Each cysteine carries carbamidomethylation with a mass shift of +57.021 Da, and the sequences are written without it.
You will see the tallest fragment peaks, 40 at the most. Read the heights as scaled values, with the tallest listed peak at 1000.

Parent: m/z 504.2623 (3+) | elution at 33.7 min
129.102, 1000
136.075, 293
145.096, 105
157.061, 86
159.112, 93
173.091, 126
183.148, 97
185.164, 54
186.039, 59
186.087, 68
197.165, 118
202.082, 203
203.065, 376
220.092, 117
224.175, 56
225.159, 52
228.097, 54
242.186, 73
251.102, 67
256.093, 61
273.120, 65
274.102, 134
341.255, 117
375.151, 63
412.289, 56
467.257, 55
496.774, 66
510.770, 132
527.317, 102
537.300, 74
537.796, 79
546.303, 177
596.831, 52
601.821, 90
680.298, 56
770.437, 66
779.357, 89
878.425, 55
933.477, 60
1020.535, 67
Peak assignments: 220.092 y2 +NS; 242.186 b2 +KI; 341.255 b3 +V; 412.289 b4 +A; 527.317 b5 +D; 770.437 b7 +KD; 467.257 b8++ +Y; 1020.535 b9 +S; 510.770 b9++; 202.082 y2-H2O; 203.065 y2-NH3; 273.120 y3-H2O; 274.102 y3-NH3; 375.151 y4-NH3; 224.175 b2-H2O; 225.159 b2-NH3; 601.821 b11-H2O++; 145.096 internal TA-CO; 173.091 internal TA; 186.087 internal AN; 251.102 internal YS; 136.075 immonium Y
Peptide candidates:
- KIVADKDYSVTANS, high, 99%
PTMs: none
Calculated mass: 1509.7675 Da
Mass error: -1.6 ppm
Share of listed intensity explained: 52%
Bonds covered: 8 of 13
Measured neutral mass: 1509.765 Da
Order not shown by the fragments: K1-I2, K6-D7, V10-A12, N13-S14

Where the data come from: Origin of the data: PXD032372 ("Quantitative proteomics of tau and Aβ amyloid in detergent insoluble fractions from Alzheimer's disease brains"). The specimen is from Homo sapiens. Sample details: material: frontal cortex; clinical group: Alzheimer's disease. Enzyme: Lys-N. Setup: Orbitrap Eclipse, HCD.